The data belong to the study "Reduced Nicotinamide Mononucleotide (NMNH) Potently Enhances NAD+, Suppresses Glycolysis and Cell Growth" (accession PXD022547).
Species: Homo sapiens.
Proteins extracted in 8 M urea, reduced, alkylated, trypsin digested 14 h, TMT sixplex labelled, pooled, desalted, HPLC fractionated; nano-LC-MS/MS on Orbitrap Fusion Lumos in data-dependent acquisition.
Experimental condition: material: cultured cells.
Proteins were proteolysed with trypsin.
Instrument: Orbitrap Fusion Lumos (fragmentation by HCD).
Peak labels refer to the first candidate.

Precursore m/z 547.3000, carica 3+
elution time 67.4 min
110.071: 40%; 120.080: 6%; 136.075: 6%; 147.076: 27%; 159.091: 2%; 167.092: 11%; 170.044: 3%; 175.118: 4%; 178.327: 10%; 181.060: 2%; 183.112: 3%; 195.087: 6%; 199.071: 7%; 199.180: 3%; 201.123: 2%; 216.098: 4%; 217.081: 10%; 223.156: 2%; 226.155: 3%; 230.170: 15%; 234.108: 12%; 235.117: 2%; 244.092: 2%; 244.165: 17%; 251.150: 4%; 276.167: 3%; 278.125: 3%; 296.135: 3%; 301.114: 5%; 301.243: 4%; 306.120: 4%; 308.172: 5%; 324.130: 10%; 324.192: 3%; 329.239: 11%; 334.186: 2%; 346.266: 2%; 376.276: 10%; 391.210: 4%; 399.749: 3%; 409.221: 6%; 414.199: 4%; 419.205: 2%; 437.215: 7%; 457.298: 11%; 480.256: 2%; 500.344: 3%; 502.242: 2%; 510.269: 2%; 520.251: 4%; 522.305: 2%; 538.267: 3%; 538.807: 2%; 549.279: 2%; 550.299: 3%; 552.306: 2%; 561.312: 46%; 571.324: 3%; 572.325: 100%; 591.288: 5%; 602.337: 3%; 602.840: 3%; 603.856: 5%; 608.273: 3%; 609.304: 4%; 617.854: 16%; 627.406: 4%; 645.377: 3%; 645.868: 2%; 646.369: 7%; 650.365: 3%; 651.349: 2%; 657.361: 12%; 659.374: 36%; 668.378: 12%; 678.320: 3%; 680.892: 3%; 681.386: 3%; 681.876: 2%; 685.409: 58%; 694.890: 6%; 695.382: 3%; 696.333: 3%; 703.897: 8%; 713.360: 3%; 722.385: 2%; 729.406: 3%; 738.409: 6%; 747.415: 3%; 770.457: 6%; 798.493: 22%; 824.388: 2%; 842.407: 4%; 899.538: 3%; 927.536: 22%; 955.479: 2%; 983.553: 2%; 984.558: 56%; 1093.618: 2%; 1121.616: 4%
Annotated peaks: y1 147.076; y2 234.108; y7 713.360; y8 842.407; y9 955.479; b1 329.239; b2 457.298; b3 572.325; b4 685.409; b5 798.493; b6 927.536; b7 984.558; b8 1121.616; b8++ 561.312; b9++ 617.854; b10++ 668.378; b11++ 703.897; b12++ 747.415; y2-H2O 216.098; y2-NH3 217.081; y7-NH3 696.333; y8-H2O 824.388; b8-H2O++ 552.306; b10-H2O++ 659.374; b11-H2O++ 694.890; b11-NH3++ 695.382; b12-H2O++ 738.409; a1 301.243; a6 899.538; a8 1093.618; internal-GH-CO 167.092; internal-GH 195.087; internal-HL-CO 223.156; internal-QD 244.092; internal-HL 251.150; internal-EGH-H2O 306.120; internal-GHL 308.172; internal-EGH 324.130; internal-GHLT 409.221; internal-IEGH 437.215; immonium H 110.071; whole tag 230.170
Candidate: [+229.1629]-VQDLIEGHLTASQ [99%]
Monoisotopic mass: 1638.8780 Da
Share of listed intensity explained: 73%
Cleavages seen: 12 of 12
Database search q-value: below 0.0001
Taxon: Homo sapiens
Residues whose order the peaks leave open: none